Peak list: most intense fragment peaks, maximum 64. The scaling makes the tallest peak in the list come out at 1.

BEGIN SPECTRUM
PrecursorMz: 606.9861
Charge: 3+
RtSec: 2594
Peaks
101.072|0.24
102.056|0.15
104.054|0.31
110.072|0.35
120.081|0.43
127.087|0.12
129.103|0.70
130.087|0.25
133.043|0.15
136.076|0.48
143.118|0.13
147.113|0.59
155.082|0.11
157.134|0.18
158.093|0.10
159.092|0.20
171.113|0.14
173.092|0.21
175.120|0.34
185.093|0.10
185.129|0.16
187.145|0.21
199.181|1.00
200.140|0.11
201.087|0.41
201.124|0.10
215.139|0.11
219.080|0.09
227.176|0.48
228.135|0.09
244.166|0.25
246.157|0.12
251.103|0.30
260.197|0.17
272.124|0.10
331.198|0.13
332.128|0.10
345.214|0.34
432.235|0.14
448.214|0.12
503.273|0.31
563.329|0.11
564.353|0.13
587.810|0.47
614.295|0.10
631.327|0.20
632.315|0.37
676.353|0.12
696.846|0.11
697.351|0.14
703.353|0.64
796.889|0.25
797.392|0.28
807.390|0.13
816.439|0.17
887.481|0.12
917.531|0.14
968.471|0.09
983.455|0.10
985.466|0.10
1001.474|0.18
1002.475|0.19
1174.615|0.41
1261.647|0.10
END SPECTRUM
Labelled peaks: 199.181: a2, 129.103: y1-H2O, 147.113: y1, 227.176: b2, 587.810: y10^2+, 1174.615: y10, 104.054: imm. M, 797.392: y14^2+ 13C, 130.087: y1-NH3, 796.889: y14^2+, 631.327: y11^2+, 260.197: y2, 133.043: imm. C(cam), 102.056: imm. E, 917.531: y8, 697.351: y12^2+ 13C, 696.846: y12^2+, 1261.647: y11, 332.128: int. AEM
Rank 1: LLAEMSPC(cam)GLKEETIK
Estimated probability: 90%
Formula: C78H135N19O26S2; Theoretical neutral mass: 1817.9267 Da; Precursor mass error: +5.4 ppm; Intensity explained: 41%; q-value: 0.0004; Protein match: Apoptosis inhibitor 5-like (LOC116306819, A0A6P8J5X7); Residues: 285-300; Precursor neutral mass: 1817.936 Da; Residues the ladder does not order: A3-E4, P7-C8, G9-T14

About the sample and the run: Taxon: Actinia fragacea. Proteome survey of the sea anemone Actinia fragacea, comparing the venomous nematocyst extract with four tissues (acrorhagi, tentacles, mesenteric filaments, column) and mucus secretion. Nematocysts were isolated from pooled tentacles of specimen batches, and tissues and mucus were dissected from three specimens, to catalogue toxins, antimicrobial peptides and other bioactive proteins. Sample details: extract: SDT buffer protein extract, trypsin digest. Enzymatic digestion was performed using trypsin. The spectra come from Q Exactive HF, and fragmentation was by HCD.